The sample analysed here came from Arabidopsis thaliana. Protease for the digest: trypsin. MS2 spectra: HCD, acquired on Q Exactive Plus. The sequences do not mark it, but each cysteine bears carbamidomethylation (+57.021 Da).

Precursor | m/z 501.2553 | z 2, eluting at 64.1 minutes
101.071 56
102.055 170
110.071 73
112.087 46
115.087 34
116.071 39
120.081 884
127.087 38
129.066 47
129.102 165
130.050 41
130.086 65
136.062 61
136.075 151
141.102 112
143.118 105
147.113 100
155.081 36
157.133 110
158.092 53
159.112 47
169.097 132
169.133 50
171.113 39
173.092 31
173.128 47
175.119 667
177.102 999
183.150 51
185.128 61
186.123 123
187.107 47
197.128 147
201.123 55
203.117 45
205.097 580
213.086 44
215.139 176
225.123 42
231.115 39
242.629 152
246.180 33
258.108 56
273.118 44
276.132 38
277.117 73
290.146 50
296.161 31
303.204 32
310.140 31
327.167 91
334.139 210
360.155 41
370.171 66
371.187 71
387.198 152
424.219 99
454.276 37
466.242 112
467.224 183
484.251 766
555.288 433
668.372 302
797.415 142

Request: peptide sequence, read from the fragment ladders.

Precursor: m/z 501.2553; charge: 2+; neutral mass: 1000.496 Da.

y ions read from the C-terminal end; the starting point is water plus a proton (19.018):
y1 175.119: +156.101 = R
y2 290.146: +115.027 = D
y3 387.198: +97.052 = P
y4 484.251: +97.053 = P
y5 555.288: +71.037 = A
y6 668.372: +113.084 = L/I
y7 797.415: +129.043 = E
Subtract the last y ion from the whole peptide (MH+): 204.09 = possibly F + G

b ions read from the N-terminal end; the starting point is a proton (1.007):
b2 205.097: +204.090 = possibly F + G
b3 334.139: +129.042 = E

Reading, N- to C-terminus: [204.090 Da]ELAPPDR (unresolved stretches are given as masses). Each L may be isoleucine.

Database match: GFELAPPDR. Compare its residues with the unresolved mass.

204.090 = GF (calculated 204.090)
The peptide's calculated mass is 1000.498 Da.

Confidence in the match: high, 99%
Labelled peaks: 175.119 (y1), 290.146 (y2), 387.198 (y3), 484.251 (y4), 242.629 (y4^2), 555.288 (y5), 668.372 (y6), 797.415 (y7), 205.097 (b2), 334.139 (b3), 158.092 (y1-NH3), 273.118 (y2-NH3), 370.171 (y3-NH3), 466.242 (y4-H2O), 467.224 (y4-NH3), 177.102 (a2), 141.102 (internal-AP-CO), 157.133 (internal-LA-CO), 169.097 (internal-AP), 185.128 (internal-LA), 213.086 (internal-PD), 277.117 (internal-FE), 310.140 (internal-PPD), 102.055 (imm(E)), 112.087 (imm(R-NH3)), 120.081 (imm(F))